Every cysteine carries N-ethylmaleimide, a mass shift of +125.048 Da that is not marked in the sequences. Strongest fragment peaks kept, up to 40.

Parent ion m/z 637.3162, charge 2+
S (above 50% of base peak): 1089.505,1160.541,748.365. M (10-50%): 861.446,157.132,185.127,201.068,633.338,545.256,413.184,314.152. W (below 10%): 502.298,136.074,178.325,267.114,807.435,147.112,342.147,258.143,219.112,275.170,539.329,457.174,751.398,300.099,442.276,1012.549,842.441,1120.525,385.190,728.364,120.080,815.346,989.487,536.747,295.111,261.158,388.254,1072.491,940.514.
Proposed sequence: IACLDMNLQK - very high
Mods: only the fixed ones; Chemical formula: C54H92N14O17S2; Error: -2.2 ppm; Intensity explained: 80%; Bond coverage: 9 of 9; Observed mass: 1272.618 Da; Residues the ladder does not order: none
Labelled peaks:
m/z 1089.505: y8
m/z 1160.541: y9
m/z 748.365: y6
m/z 861.446: y7
m/z 157.132: a2
m/z 185.127: b2
m/z 633.338: y5
m/z 545.256: y8²⁺
m/z 413.184: b3
m/z 314.152: internal CL-CO
m/z 502.298: y4
m/z 147.112: y1
m/z 342.147: internal CL
m/z 258.143: y2-NH3
m/z 275.170: y2
m/z 457.174: internal CLD
m/z 300.099: internal AC
m/z 385.190: a3
m/z 536.747: y8-NH3²⁺
m/z 388.254: y3

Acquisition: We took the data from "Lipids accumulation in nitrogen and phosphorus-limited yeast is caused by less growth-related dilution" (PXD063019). The study's record names Yarrowia lipolytica and Rhodotorula toruloides. Conditions of this sample: strain: IFO0880; material: cells; method: label-free data-dependent acquisition, Orbitrap Fusion Lumos. The proteins underwent trypsin digestion. For these spectra the fragmentation method was HCD.